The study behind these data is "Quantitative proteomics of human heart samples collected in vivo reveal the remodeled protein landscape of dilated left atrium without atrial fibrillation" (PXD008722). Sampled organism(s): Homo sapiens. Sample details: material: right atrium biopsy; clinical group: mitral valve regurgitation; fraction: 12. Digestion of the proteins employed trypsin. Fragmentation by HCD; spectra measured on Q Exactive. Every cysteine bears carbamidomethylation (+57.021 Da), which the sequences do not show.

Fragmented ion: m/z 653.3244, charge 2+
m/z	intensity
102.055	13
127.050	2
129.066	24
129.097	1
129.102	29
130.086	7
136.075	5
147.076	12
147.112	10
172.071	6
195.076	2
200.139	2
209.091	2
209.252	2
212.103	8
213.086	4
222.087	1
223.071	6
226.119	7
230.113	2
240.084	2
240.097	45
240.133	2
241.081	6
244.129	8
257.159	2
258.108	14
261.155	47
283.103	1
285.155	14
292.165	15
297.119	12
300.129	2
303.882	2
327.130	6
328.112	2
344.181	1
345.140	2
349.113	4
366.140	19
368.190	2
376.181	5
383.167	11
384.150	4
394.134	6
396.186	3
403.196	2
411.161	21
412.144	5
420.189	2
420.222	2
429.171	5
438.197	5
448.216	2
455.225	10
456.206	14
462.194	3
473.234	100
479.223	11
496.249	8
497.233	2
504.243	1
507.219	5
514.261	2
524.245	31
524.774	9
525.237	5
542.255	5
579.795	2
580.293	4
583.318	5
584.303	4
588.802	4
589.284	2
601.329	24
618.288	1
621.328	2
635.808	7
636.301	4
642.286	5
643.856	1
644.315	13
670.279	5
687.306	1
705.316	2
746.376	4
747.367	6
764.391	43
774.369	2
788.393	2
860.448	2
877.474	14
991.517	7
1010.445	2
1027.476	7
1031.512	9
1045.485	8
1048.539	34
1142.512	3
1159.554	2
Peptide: EQGNIYKPN(deam)NK
Match probability: 0.99
Theoretical neutral mass: 1304.6361 Da | Mass error: -1.4 ppm | Explained intensity: 74% | Bonds covered: 10 of 10 | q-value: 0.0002 | Neutral mass: 1304.634 Da
Peak identities: y1 at 147.112, y2 at 261.155, y3 at 376.181, y4 at 473.234, y5 at 601.329, y6 at 764.391, y7 at 877.474, y8 at 991.517, y9 at 1048.539, y9²⁺ at 524.774, y10²⁺ at 588.802, b2 at 258.108, b4 at 429.171, b5 at 542.255, b6 at 705.316, b9 at 1045.485, y1-H2O at 129.102, y1-NH3 at 130.086, y2-NH3 at 244.129, y4-H2O at 455.225, y4-NH3 at 456.206, y5-NH3 at 584.303, y6-NH3 at 747.367, y7-NH3 at 860.448, y9-NH3 at 1031.512, y10-NH3²⁺ at 580.293, b2-H2O at 240.097, b2-NH3 at 241.081, b3-H2O at 297.119, b4-H2O at 411.161, b4-NH3 at 412.144, b5-H2O at 524.245, b6-H2O at 687.306, b9-H2O at 1027.476, b10-NH3 at 1142.512, a1 at 102.055, a2 at 230.113, a5 at 514.261, parent-H2O²⁺ at 644.315, int(GN) at 172.071, int(PN(deam)) at 213.086, int(GNI) at 285.155, int(YK) at 292.165, int(QGN) at 300.129, int(PN(deam)N) at 327.130, int(GNIY) at 448.216, int(YKPN(deam)) at 504.243, imm. Y at 136.075